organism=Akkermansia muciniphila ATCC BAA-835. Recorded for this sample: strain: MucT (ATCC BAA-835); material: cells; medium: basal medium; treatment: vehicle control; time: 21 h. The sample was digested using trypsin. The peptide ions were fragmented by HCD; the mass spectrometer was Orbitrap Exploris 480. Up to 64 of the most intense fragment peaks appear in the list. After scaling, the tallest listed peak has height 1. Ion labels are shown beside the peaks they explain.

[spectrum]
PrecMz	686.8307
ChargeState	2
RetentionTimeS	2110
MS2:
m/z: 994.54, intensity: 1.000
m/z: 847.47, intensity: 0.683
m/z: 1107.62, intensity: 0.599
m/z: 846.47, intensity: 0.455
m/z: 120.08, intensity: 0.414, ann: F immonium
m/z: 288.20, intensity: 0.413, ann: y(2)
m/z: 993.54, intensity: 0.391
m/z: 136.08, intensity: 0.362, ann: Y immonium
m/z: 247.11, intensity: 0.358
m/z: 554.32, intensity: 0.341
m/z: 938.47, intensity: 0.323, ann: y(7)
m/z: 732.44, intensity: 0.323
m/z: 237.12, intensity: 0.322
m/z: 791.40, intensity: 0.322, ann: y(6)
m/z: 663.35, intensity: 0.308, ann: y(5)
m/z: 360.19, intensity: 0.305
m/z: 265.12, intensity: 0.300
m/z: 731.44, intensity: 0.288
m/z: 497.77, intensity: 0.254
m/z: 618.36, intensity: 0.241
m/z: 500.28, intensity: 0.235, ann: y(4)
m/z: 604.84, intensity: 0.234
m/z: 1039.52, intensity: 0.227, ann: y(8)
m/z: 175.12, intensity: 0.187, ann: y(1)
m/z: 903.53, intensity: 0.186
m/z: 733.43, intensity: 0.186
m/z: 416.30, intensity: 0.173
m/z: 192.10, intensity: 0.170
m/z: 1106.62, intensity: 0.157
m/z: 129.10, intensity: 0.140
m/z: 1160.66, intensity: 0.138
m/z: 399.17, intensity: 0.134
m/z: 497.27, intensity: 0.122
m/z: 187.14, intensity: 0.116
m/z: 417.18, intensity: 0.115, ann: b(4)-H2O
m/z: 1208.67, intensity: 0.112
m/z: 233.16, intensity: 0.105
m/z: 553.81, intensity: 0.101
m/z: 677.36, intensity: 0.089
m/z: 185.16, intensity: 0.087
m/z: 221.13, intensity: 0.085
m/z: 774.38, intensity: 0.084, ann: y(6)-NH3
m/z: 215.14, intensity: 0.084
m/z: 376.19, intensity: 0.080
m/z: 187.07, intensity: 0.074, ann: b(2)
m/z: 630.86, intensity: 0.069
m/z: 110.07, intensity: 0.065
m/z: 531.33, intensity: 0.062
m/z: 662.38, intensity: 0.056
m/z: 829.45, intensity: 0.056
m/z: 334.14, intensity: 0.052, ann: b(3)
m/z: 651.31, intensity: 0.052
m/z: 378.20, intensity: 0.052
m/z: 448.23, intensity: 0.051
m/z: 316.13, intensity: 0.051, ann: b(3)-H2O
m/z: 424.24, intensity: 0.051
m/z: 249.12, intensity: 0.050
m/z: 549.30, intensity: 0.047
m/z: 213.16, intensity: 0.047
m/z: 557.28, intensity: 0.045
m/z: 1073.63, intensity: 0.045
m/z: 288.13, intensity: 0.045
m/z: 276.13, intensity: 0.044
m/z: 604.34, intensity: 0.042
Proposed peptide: EGFTFQYPDIR, confident
Modified residues: none | Error: +0.7 ppm | Intensity explained: 26% | Bonds covered: 8 of 10 | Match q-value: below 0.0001 | Neutral mass: 1371.647 Da | Order not shown by the fragments: E1-G2, P8-D9